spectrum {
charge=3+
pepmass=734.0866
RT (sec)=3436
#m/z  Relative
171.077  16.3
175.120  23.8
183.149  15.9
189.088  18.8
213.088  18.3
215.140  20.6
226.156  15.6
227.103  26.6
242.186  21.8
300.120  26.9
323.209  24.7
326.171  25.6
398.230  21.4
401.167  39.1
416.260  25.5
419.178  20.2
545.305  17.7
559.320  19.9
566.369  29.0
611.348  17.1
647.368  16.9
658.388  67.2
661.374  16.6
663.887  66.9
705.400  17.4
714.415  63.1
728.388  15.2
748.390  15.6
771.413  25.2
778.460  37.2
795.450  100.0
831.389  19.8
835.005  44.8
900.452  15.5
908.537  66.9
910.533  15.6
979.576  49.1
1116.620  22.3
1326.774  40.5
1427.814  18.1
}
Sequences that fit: {"STETLLKTPLHALHIELGAR": "99%"}
Theoretical neutral mass: 2199.2376 Da
Explained intensity: 73%
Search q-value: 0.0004
Observed mass: 2199.238 Da
Peaks accounted for: b(2)-18 = 171.08 | y(1) = 175.12 | b(2) = 189.09 | int(TL) = 215.14 | int(LK) = 242.19 | b(3)-18 = 300.12 | y(7)^2+ = 398.23 | b(4)-18 = 401.17 | y(4) = 416.26 | b(4) = 419.18 | y(5) = 545.31 | b(11)^2+ = 611.35 | y(6) = 658.39 | y(12)^2+ = 663.89 | y(13)-18^2+ = 705.40 | y(13)^2+ = 714.42 | y(14)^2+ = 778.46 | y(7) = 795.45 | y(15)^2+ = 835.01 | y(8) = 908.54 | y(9) = 979.58 | y(10) = 1116.62 | y(12) = 1326.77 | y(13) = 1427.81

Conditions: Protein digestion was performed with trypsin. Spectra were recorded on Q Exactive HF using HCD fragmentation.